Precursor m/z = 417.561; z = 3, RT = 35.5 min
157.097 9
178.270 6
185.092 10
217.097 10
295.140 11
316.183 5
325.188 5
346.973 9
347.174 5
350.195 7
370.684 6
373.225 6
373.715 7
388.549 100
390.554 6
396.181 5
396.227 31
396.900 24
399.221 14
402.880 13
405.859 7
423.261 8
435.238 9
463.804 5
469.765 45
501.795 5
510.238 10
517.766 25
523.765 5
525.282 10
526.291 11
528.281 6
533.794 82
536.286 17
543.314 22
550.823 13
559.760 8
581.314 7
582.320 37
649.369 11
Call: SPQYRLRIAM[+15.9949] (90%)
Share of listed intensity explained: 57%
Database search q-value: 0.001
Measured neutral mass: 1249.661 Da
Interpreted peaks: {"y9^3+": 388.55, "y8^2+": 533.79, "y7^2+": 469.77, "y9^2+": 582.32, "prec-CH4SO^3+": 396.23, "b9^2+": 543.31, "b3-H2O": 295.14, "b2": 185.09, "y8-NH3^2+": 525.28, "a2": 157.10, "y8-CH4SO^2+": 501.80}

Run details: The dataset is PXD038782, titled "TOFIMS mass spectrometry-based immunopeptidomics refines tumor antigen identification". In terms of species, the sample is from Homo sapiens. The peptides were measured without protease digestion. Precursors were fragmented using CID.